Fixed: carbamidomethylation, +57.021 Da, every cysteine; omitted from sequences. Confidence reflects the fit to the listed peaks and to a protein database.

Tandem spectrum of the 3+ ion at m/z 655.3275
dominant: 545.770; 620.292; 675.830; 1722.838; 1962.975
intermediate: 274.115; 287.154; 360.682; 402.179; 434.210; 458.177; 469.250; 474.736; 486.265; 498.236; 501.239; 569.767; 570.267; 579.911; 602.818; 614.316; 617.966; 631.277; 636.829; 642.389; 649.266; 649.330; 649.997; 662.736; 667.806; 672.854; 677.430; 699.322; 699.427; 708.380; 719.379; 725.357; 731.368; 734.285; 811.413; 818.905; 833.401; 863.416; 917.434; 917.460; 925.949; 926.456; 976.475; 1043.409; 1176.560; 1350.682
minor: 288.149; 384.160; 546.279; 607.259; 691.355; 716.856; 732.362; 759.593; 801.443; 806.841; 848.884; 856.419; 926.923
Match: IQSWVPYKENVWVCR
Confidence in the match: almost certain, 99%
Could also be: none in contention
Mods: only the fixed ones
Chemical formula: C91H134N24O23S
Bonds covered: 9 of 14
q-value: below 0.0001
Neutral mass: 1962.961 Da
What each peak is: 434.21 -> y3 | 620.29 -> y4 | 719.38 -> y5 | 833.40 -> y6 | 545.77 -> y8++ | 1350.68 -> y10 | 675.83 -> y10++ | 725.36 -> y11++ | 1722.84 -> y13 | 925.95 -> y14++ | 672.85 -> b11++ | 716.86 -> y11-NH3++ | 917.43 -> y14-NH3++ | 498.24 -> b4-NH3 | 856.42 -> b7-H2O | 614.32 -> b10-H2O++ | 649.33 -> parent-H2O+++ | 274.12 -> internal SW | 501.24 -> internal QSWV | 731.37 -> internal PYKENV

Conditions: The proteins underwent trypsin digestion.